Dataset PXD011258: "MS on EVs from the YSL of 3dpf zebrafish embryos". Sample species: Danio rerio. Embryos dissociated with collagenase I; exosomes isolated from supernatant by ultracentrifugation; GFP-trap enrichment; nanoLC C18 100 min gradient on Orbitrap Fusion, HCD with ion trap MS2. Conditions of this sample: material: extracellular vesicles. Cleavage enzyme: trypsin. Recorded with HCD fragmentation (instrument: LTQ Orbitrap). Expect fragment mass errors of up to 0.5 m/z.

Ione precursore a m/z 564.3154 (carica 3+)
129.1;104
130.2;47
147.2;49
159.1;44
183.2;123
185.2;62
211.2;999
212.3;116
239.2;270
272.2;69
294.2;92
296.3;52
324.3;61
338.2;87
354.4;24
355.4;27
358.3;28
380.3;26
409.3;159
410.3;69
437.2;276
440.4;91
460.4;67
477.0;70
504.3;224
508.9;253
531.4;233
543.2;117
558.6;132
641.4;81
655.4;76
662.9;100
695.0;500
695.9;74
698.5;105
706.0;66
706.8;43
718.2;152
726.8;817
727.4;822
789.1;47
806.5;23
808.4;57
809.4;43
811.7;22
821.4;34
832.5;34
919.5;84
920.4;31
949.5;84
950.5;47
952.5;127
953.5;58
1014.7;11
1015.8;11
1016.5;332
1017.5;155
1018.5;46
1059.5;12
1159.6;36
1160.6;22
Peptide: [Delta:H(2)C(2)]-VLGNAGHPSSLKPIM[Oxidation]K
Conf.: 0.85
Modifications: an acetaldehyde adduct on the N-terminus and oxidation on M15 | Precursor error: +0.4 ppm | Explained intensity: 50% | From protein: Vitellogenin 2 (vtg2, Q1MTC4) | Position in protein: 483-498
Assigned peaks: 147.2 [y1], 294.2 [y2], 504.3 [y4], 832.5 [y7], 919.5 [y8], 1016.5 [y9], 508.9 [y9++], 641.4 [y12++], 698.5 [y13++], 726.8 [y14++], 239.2 [b2], 296.3 [b3], 338.2 [b7++], 1059.5 [b11], 129.1 [y1-H2O], 718.2 [y14-H2O++], 211.2 [a2], 558.6 [p-H2O+++], 920.4 [y8 M+1], 1017.5 [y9 M+1]